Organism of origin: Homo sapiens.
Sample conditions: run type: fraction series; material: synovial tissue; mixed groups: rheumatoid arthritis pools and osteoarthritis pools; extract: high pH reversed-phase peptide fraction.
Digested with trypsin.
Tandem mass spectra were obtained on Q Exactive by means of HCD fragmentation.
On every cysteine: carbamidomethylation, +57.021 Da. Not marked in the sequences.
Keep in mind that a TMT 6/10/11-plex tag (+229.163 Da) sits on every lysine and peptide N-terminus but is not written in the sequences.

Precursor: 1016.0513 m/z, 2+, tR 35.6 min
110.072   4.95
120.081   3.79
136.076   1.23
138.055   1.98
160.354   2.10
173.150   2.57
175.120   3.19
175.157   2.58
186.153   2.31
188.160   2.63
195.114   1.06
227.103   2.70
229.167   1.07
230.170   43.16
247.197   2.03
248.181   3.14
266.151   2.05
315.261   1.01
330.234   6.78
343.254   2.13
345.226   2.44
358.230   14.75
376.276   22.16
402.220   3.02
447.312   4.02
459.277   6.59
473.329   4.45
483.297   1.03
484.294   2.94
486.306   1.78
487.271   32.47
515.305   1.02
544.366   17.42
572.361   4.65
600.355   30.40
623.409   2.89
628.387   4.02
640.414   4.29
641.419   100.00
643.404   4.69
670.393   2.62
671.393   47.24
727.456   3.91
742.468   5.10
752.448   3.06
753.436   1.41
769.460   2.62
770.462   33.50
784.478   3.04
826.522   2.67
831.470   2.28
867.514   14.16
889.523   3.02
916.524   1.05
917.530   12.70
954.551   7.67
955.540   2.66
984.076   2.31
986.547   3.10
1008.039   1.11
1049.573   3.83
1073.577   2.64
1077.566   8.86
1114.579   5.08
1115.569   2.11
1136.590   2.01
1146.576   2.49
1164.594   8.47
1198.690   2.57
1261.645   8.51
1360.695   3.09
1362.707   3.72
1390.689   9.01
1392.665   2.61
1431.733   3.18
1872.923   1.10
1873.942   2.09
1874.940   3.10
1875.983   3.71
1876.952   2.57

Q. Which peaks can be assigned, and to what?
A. y1 376.276, y2 447.312, y3 544.366, y4 641.419, y6 867.514, y7 954.551, y8 1114.579, b1 358.230, b2 487.271, b3 600.355, b4 671.393, b5 770.462, b6 917.530, b7 1077.566, b8 1164.594, b9 1261.645, b10 1390.689, y4-H2O 623.409, b5-H2O 752.448, b5-NH3 753.436, b8-H2O 1146.576, a1 330.234, a2 459.277, a3 572.361, a5 742.468, a7 1049.573, internal-PP 195.114, internal-PE 227.103, internal-PPA 266.151, F immonium 120.081, cleaved tag 230.170

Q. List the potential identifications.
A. QELAVFCSPEPPAK, 99%

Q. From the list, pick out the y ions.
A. y1, y2, y3, y4, y6, y7 and y8.

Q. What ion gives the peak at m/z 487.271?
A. Peak at m/z 487.271, assigned b2: the first 2 residues (QE), charge 1+.

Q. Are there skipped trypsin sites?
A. No, none.